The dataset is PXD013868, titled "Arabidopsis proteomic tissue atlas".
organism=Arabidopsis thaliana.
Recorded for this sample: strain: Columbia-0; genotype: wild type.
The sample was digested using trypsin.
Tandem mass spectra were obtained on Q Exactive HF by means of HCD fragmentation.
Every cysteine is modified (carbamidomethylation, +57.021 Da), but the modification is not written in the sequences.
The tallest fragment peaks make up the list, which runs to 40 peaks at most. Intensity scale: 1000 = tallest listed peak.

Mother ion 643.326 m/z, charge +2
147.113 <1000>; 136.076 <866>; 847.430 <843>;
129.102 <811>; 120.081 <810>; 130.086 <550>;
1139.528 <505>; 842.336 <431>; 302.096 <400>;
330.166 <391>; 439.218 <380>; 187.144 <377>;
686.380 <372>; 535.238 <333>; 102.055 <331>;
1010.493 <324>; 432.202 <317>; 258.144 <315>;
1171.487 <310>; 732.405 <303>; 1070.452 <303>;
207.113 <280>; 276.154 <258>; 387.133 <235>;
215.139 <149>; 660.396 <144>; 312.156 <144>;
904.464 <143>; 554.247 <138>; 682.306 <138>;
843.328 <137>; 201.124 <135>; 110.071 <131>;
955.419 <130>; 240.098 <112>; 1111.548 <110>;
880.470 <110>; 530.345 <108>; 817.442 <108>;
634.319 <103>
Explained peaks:
* 147.113 = y1
* 276.154 = y2
* 439.218 = y3
* 554.247 = y4
* 530.345 = b4
* 732.405 = b6
* 847.430 = b7
* 1010.493 = b8
* 1139.528 = b9
* 129.102 = y1-H2O
* 130.086 = y1-NH3
* 258.144 = y2-H2O
* 1111.548 = a9
* 634.319 = parent-H2O++
* 201.124 = LS internal
* 102.055 = immonium E
* 120.081 = immonium F
* 136.076 = immonium Y
Possible peptides:
#1 RFLLSDDYEK	firm
Mods: none; Theoretical neutral mass: 1284.6350 Da; Precursor neutral mass: 1284.637 Da